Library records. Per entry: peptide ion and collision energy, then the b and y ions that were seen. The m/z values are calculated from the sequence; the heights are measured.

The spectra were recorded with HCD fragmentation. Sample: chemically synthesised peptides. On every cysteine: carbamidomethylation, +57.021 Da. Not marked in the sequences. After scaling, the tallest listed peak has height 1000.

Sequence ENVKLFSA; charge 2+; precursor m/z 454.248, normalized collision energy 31
177.087  1000 [y2]
244.093  200 [b2]
343.161  80 [b3]
565.334  320 [y5]
584.340  130 [b5]
664.403  130 [y6]
731.409  80 [b6]

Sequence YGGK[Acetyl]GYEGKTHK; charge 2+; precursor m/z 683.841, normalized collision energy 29
147.113  200 [y1]
221.092  110 [b2]
278.114  90 [b3]
284.172  210 [y2]
385.219  220 [y3]
448.219  360 [b4]
505.241  130 [b5]
513.314  70 [y4]
545.288  200 [y9^2+]
570.336  280 [y5]
573.799  700 [y10^2+]
602.309  690 [y11^2+]
610.788  250 [b11^2+]
668.304  70 [b6]
699.378  290 [y6]
797.346  40 [b7]
862.442  210 [y7]
919.463  1000 [y8]
982.463  80 [b9]
1083.510  110 [b10]
1089.569  30 [y9]
1146.590  100 [y10]
1203.612  100 [y11]
1220.569  200 [b11]

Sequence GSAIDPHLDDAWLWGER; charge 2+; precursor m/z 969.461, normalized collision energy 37
145.061  50 [b2]
175.119  380 [y1]
216.098  190 [b3]
361.183  200 [y3]
444.209  20 [b5]
547.262  280 [y4]
660.346  220 [y5]
678.321  60 [b7]
699.333  370 [y11^2+]
747.860  150 [y12^2+]
791.405  40 [b8]
846.426  240 [y6]
917.463  920 [y7]
1021.458  30 [b10]
1032.490  500 [y8]
1092.496  30 [b11]
1147.517  740 [y9]
1260.601  1000 [y10]
1397.660  200 [y11]
1494.712  470 [y12]
1609.739  50 [y13]

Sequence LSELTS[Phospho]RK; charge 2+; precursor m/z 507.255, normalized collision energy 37
147.113  380 [y1]
201.123  1000 [b2]
303.214  230 [y2]
330.166  550 [b3]
684.344  90 [y5]
900.419  100 [y7]

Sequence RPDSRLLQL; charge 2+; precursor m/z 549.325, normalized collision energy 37
132.102  70 [y1]
254.161  170 [b2]
260.160  100 [y2]
306.664  260 [b5^2+]
363.206  70 [b6^2+]
369.188  620 [b3]
419.748  150 [b7^2+]
456.220  90 [b4]
471.274  70 [y8^2+]
483.778  230 [b8^2+]
642.430  30 [y5]
729.462  1000 [y6]
838.489  30 [b7]
844.489  170 [y7]
941.541  700 [y8]

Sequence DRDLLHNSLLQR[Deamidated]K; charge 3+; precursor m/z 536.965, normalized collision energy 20
147.113  430 [y1]
304.198  60 [y2]
375.698  1000 [b6^2+]
387.162  100 [b3]
430.253  120 [y7^2+]
432.257  130 [y3]
432.720  860 [b7^2+]
476.236  510 [b8^2+]
498.783  260 [y8^2+]
532.778  470 [b9^2+]
545.341  330 [y4]
589.320  270 [b10^2+]
611.867  120 [y10^2+]
613.330  300 [b5]
653.349  410 [b11^2+]
658.425  210 [y5]
731.892  130 [b12^2+]
745.457  350 [y6]
750.389  80 [b6]
859.500  310 [y7]

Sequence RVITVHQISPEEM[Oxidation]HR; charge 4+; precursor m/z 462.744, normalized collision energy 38
156.593  70 [y2^2+]
175.119  370 [y1]
230.110  30 [y3^2+]
256.177  110 [b2]
294.632  10 [y4^2+]
312.178  260 [y2]
345.542  60 [b9^3+]
353.722  360 [b6^2+]
369.261  120 [b3]
407.679  160 [y6^2+]
417.751  1000 [b7^2+]
451.195  40 [y7^2+]
459.213  110 [y3]
460.223  20 [y11^3+]
470.309  250 [b4]
474.293  210 [b8^2+]
517.809  320 [b9^2+]
566.335  20 [b10^2+]
569.377  630 [b5]
588.256  140 [y4]
630.857  30 [b11^2+]
706.436  450 [b6]
717.298  100 [y5]
814.351  70 [y6]
834.494  50 [b7]
901.383  50 [y7]
947.578  10 [b8]
1014.467  10 [y8]
1034.611  20 [b9]

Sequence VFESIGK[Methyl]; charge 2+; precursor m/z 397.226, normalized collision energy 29
161.128  80 [y1]
218.150  280 [y2]
247.144  150 [b2]
331.234  100 [y3]
347.692  30 [y6^2+]
418.266  440 [y4]
547.309  1000 [y5]
694.377  790 [y6]

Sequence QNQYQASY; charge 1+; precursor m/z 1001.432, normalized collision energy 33
182.081  80 [y1]
243.109  820 [b2]
269.113  100 [y2]
371.167  1000 [b3]
468.209  40 [y4]
534.231  360 [b4]
631.272  20 [y5]
662.289  80 [b5]
733.326  60 [b6]
820.358  20 [b7]